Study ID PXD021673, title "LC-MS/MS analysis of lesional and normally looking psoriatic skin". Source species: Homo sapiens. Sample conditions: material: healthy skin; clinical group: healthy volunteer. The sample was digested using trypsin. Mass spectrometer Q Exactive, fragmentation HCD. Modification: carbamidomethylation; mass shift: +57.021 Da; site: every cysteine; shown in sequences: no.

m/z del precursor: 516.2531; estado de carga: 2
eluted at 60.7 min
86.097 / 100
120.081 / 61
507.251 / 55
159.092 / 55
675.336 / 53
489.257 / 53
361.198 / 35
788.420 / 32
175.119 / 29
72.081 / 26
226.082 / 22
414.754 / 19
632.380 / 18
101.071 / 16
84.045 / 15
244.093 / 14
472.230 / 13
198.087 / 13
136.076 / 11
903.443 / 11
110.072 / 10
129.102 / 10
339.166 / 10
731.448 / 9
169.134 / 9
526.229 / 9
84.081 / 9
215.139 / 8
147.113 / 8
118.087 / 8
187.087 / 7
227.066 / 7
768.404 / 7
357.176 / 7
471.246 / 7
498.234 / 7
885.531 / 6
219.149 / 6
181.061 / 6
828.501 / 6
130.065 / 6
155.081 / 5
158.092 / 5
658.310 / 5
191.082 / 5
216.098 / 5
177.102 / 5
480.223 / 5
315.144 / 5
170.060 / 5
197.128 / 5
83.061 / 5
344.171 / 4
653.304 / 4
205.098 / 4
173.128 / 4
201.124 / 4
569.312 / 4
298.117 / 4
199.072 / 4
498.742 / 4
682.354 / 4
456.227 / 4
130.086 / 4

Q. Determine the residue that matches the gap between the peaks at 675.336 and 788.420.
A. Gap: 113.084 | Match: leucine or isoleucine (L/I) | Residue mass: 113.084

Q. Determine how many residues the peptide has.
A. Residues: 7.

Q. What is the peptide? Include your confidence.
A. QDLWQWR 0.90

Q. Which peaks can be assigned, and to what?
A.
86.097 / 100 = Imm-L/I
120.081 / 61 = ?
507.251 / 55 = parent-H2O²⁺
159.092 / 55 = Imm-W
675.336 / 53 = y4
489.257 / 53 = y3
361.198 / 35 = y2
788.420 / 32 = y5
175.119 / 29 = y1
72.081 / 26 = ?
226.082 / 22 = b2-H2O
414.754 / 19 = ?
632.380 / 18 = ?
101.071 / 16 = a1
84.045 / 15 = Imm-Q-NH3
244.093 / 14 = b2
472.230 / 13 = y3-NH3
198.087 / 13 = ?
136.076 / 11 = ?
903.443 / 11 = y6
110.072 / 10 = ?
129.102 / 10 = ?
339.166 / 10 = b3-H2O
731.448 / 9 = ?
169.134 / 9 = ?
526.229 / 9 = b4-NH3
84.081 / 9 = ?
215.139 / 8 = ?
147.113 / 8 = ?
118.087 / 8 = ?
187.087 / 7 = ?
227.066 / 7 = b2-NH3
768.404 / 7 = ?
357.176 / 7 = b3
471.246 / 7 = y3-H2O
498.234 / 7 = ?
885.531 / 6 = ?
219.149 / 6 = ?
181.061 / 6 = ?
828.501 / 6 = ?
130.065 / 6 = ?
155.081 / 5 = ?
158.092 / 5 = y1-NH3
658.310 / 5 = y4-NH3
191.082 / 5 = ?
216.098 / 5 = a2
177.102 / 5 = ?
480.223 / 5 = ?
315.144 / 5 = WQ internal
170.060 / 5 = ?
197.128 / 5 = ?
83.061 / 5 = ?
344.171 / 4 = y2-NH3
653.304 / 4 = b5-H2O
205.098 / 4 = ?
173.128 / 4 = ?
201.124 / 4 = ?
569.312 / 4 = ?
298.117 / 4 = ?
199.072 / 4 = ?
498.742 / 4 = ?
682.354 / 4 = ?
456.227 / 4 = ?
130.086 / 4 = ?